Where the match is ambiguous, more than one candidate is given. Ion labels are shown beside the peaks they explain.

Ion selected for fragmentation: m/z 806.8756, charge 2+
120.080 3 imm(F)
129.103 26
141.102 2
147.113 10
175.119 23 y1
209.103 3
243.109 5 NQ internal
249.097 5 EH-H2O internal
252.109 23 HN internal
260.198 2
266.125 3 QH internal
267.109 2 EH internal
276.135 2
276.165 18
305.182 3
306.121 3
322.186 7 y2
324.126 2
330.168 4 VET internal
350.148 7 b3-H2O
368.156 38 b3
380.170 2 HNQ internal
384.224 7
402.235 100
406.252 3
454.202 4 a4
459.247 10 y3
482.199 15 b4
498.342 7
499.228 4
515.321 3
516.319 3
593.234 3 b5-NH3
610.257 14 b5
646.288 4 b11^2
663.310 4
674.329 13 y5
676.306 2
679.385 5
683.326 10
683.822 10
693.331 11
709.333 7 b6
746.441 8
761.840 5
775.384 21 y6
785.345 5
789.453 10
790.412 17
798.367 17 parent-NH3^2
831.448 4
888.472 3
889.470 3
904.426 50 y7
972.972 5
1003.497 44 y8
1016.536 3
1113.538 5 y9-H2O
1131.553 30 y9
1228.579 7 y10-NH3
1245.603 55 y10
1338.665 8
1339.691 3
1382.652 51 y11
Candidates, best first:
1. TEHNQVETSQHFR: 0.99
Molecular formula: C67H101N23O24
Precursor error: -1.4 ppm
Bond coverage: 10 of 12
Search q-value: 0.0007
From protein: Isoform Epsilon of Lamina-associated polypeptide 2, isoforms beta/delta/epsilon/gamma (Tmpo, Q61029-3)
Residues: 216-228
Observed mass: 1611.737 Da
Stretches of unproven order: T1-E2, S9-Q10

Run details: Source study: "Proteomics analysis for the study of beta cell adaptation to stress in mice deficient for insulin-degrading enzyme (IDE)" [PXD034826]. The analysed material came from Mus musculus. Conditions of this sample: strain: NOD; material: pancreatic islets. Proteolysis: trypsin. Tandem mass spectra were obtained on timsTOF. Processing: isotope clusters collapsed and converted to charge 1; other peaks left as measured.